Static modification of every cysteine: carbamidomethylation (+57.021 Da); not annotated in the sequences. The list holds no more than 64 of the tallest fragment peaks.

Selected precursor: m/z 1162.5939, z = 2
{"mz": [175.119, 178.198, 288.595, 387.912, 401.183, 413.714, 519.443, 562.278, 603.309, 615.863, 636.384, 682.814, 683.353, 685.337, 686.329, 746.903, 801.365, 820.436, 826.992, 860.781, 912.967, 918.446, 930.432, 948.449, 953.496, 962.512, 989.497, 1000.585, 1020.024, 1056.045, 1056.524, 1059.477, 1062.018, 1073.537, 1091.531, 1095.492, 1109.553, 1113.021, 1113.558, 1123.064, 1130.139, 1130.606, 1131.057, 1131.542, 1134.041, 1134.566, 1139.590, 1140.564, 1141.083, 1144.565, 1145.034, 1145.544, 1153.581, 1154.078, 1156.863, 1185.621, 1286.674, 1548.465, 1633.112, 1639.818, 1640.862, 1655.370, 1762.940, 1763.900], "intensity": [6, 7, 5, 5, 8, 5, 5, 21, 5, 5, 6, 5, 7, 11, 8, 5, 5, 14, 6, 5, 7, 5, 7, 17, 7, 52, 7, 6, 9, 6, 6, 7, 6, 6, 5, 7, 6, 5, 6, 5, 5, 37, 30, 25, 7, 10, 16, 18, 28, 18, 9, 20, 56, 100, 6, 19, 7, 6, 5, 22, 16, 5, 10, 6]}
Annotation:
175.119	y1
562.278	y4
918.446	y7
989.497	y8
1185.621	y10
1286.674	y11
820.436	y15++
912.967	y17++
962.512	y18++
1020.024	y19++
401.183	b3
685.337	b6
1139.590	b11
1762.940	b17
953.496	y18-H2O++
1153.581	prec-H2O++
1154.078	prec-NH3++
Top candidate: VWDVGQPGAKTPVAQLDCLNR (99%)
PTMs: only the fixed ones | Monoisotopic mass: 2323.1743 Da | Share of listed intensity explained: 44% | Residues whose order the peaks leave open: V1-W2, G5-Q6, P7-K10, P12-V13, Q15-D17, C18-N20

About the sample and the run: Conditions of this sample: run type: standard. The peptide ions were fragmented by HCD. The sample consists of synthetic peptides.